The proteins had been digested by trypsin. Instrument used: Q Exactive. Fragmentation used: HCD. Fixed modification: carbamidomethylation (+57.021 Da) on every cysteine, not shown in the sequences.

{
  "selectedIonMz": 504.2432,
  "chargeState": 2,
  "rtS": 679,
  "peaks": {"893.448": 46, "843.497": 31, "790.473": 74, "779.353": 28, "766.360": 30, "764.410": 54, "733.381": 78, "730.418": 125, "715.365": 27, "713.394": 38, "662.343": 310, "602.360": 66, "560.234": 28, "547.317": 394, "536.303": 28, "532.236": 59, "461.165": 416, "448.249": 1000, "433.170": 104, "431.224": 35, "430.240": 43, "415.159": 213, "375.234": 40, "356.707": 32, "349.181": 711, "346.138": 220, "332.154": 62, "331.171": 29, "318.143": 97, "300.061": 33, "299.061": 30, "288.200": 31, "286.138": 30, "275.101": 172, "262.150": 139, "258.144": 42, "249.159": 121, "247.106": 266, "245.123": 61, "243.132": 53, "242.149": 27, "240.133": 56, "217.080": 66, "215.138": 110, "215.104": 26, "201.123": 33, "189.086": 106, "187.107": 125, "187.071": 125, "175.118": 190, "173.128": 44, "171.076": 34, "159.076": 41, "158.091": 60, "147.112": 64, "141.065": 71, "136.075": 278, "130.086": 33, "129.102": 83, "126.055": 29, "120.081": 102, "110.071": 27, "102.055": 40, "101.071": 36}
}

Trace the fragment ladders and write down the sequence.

Taking the precursor at m/z 504.2432 with its charge of 2+, we get a neutral mass of 1006.472 Da.

y series from the C-terminal end, starting value H2O + H+ (19.018):
y1 175.118: +156.100 = R
y2 262.150: +87.032 = S
y3 349.181: +87.031 = S
y4 448.249: +99.068 = V
y5 547.317: +99.068 = V
y6 662.343: +115.026 = D
y7 733.381: +71.038 = A
From the last y ion up to MH+: 274.10 = a gap consistent with H + H

We read the b series from the N-terminus, starting from a proton (1.007):
b(n) 275.101: +274.094 = an unresolved gap
b(n) 346.138: +71.037 = A
b(n) 461.165: +115.027 = D
b(n) 560.234: +99.069 = V

These steps get as far as [274.094]ADVVSSR, leaving the gaps open.

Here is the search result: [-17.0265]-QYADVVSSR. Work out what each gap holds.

- [-17.0265]-QY: calculated 274.095, observed 274.094
The whole peptide comes to 1006.472 Da, against 1006.472 measured.

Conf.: 0.99
Peak identities: 175.118 -> y1 | 262.150 -> y2 | 349.181 -> y3 | 448.249 -> y4 | 547.317 -> y5 | 662.343 -> y6 | 733.381 -> y7 | 275.101 -> b2 | 346.138 -> b3 | 461.165 -> b4 | 560.234 -> b5 | 158.091 -> y1-NH3 | 245.123 -> y2-NH3 | 331.171 -> y3-H2O | 332.154 -> y3-NH3 | 430.240 -> y4-H2O | 431.224 -> y4-NH3 | 715.365 -> y7-H2O | 247.106 -> a2 | 318.143 -> a3 | 433.170 -> a4 | 532.236 -> a5 | 159.076 -> internal AD-CO | 187.071 -> internal AD | 187.107 -> internal VS | 215.104 -> internal DV | 286.138 -> internal ADV | 101.071 -> immonium Q | 136.075 -> immonium Y